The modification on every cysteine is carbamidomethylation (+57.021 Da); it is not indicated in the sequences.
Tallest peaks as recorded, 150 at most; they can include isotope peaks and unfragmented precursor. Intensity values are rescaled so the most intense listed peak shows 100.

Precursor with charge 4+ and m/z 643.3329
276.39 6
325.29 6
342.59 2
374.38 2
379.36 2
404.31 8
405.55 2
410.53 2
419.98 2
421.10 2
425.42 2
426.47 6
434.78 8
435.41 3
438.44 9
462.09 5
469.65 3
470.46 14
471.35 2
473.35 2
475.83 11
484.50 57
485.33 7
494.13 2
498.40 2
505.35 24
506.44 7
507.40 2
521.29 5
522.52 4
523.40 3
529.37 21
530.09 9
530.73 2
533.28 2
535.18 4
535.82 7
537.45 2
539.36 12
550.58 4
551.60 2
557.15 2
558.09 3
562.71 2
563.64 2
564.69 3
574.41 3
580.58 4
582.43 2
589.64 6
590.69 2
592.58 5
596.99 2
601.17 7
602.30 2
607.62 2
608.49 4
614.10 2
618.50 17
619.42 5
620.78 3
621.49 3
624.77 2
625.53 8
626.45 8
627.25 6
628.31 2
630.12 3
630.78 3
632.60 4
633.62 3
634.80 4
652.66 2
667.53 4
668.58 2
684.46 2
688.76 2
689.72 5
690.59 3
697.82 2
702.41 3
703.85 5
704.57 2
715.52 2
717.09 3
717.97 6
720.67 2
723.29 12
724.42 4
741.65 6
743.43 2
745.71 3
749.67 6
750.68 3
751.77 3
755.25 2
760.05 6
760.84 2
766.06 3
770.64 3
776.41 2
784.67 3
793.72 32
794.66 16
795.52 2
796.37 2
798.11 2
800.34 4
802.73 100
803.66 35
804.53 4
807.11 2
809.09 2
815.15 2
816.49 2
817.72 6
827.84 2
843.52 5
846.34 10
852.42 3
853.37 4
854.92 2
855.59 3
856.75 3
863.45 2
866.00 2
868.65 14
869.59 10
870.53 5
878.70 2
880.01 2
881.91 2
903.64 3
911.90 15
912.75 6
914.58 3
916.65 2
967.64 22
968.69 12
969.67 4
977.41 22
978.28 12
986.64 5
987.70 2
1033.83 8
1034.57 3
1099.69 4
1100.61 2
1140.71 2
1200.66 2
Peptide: DGHLLFGQVPLVEIDGMMLTQTR [99%]
Modified residues: none
Molecular formula: C113H184N30O34S2
Theoretical neutral mass: 2569.3033 Da
Precursor mass error: -0.3 ppm
Explained intensity: 39%
Cleavages seen: 7 of 22
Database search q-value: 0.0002
Protein match: Glutathione S-transferase A4 (Gsta4, P24472)
Measured neutral mass: 2569.302 Da
Order taken from the database: D1-Q8, P10-G16, Q21-R23
Matched peaks: 404.31 [y3] | 505.35 [y4] | 618.50 [y5] | 802.73 [y14++] | 868.65 [b8] | 434.78 [b8++] | 967.64 [b9] | 484.50 [b9++] | 846.34 [b16++] | 911.90 [b17++] | 977.41 [b18++] | 793.72 [y14-H2O++] | 506.44 [y4 iso1] | 619.42 [y5 iso1] | 968.69 [b9 iso1]

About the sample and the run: Sample from Mus musculus. Recorded for this sample: run type: fraction series; material: brain; extract: whole proteome, in-gel tryptic digest; fraction: 11. Protease: trypsin. Measured on LTQ Orbitrap (CID). MS2 resolution: low (0.5 m/z tolerance).